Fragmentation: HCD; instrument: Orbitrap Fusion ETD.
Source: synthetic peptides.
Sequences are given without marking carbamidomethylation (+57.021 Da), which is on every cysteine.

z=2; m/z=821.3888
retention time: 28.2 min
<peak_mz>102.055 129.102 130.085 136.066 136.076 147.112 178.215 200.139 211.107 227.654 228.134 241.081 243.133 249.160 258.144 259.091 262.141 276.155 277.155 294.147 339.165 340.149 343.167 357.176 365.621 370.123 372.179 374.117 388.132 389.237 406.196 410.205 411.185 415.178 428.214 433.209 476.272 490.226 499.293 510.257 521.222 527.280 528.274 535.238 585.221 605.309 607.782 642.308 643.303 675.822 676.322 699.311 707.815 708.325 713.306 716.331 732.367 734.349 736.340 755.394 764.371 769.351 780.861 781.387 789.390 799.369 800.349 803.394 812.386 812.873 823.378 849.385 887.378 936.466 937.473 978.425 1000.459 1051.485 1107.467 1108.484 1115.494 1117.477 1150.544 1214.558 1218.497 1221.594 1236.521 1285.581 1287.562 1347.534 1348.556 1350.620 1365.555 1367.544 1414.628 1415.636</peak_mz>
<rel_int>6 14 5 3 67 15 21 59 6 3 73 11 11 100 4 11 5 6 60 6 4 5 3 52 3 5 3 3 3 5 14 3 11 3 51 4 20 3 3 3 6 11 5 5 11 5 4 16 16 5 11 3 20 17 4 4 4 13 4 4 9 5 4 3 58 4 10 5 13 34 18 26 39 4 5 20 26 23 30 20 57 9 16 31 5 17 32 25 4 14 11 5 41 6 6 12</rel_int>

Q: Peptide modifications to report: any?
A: Yes, it bears oxidation on M13.

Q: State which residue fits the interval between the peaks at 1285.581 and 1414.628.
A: They sit 129.047 apart, and that matches glutamate (E) (residue mass 129.043).

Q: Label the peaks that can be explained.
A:
147.112,y1
294.147,y2
585.221,y4
713.306,y5
800.349,y6
887.378,y7
1000.459,y8
1115.494,y9
1214.558,y10
607.782,y10++
1285.581,y11
643.303,y11++
1414.628,y12
707.815,y12++
764.371,y13++
228.134,b2
357.176,b3
428.214,b4
527.280,b5
642.308,b6
755.394,b7
129.102,y1-H2O
130.085,y1-NH3
521.222,y4-CH4SO
736.340,y6-CH4SO
823.378,y7-CH4SO
936.466,y8-CH4SO
1051.485,y9-CH4SO
1150.544,y10-CH4SO
1221.594,y11-CH4SO
1350.620,y12-CH4SO
675.822,y12-CH4SO++
699.311,y12-NH3++
732.367,y13-CH4SO++
211.107,b2-NH3
339.165,b3-H2O
340.149,b3-NH3
410.205,b4-H2O
411.185,b4-NH3
510.257,b5-NH3
200.139,a2
499.293,a5
789.390,precursor-CH4SO++
812.386,precursor-H2O++
812.873,precursor-NH3++
243.133,internal LE
415.178,internal EAVD
102.055,E immonium
708.325,y12++ iso1

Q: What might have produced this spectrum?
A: NLEAVDISSKCMM(+15.99)K - 90%; alternatively NLEAVDISSKCM(+15.99)MK - 10%

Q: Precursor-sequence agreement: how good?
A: Calculated m/z: 821.3859; error: +3.6 ppm.

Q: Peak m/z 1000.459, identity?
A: m/z 1000.459 = y8; the last 8 residues (ISSKCMMK), charge 1+.